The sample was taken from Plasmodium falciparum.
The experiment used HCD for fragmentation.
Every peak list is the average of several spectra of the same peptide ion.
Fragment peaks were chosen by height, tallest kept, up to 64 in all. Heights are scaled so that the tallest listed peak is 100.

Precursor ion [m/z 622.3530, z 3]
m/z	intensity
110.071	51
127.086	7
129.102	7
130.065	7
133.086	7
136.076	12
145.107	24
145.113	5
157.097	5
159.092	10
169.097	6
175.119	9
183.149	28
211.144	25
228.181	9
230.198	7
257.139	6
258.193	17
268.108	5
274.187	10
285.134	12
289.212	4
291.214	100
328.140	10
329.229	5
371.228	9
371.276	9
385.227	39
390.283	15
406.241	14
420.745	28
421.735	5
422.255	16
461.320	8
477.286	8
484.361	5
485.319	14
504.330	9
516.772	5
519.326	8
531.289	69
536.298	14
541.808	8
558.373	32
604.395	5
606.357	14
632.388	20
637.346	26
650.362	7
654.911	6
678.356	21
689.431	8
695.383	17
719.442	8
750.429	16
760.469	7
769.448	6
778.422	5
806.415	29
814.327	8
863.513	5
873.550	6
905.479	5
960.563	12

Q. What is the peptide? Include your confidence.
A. (+144.10)-LASDFQVPLITNMK(+144.10) (99%)

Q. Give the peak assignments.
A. 145.107 tag ion | 230.198 a1 | 258.193 b1 | 274.187 y1-17 | 291.214 y1 | 329.229 b2 | 422.255 y2 | 531.289 b4 | 536.298 y3 | 637.346 y4 | 650.362 a5 | 678.356 b5 | 750.429 y5 | 778.422 a6 | 806.415 b6 | 863.513 y6 | 905.479 b7 | 960.563 y7

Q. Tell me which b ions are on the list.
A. b1, b2, b4, b5, b6 and b7.

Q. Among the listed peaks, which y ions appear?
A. y1, y2, y3, y4, y5, y6 and y7.

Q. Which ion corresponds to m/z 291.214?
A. At m/z 291.214 the ion is y1, which denotes the last residue (K), charge 1+.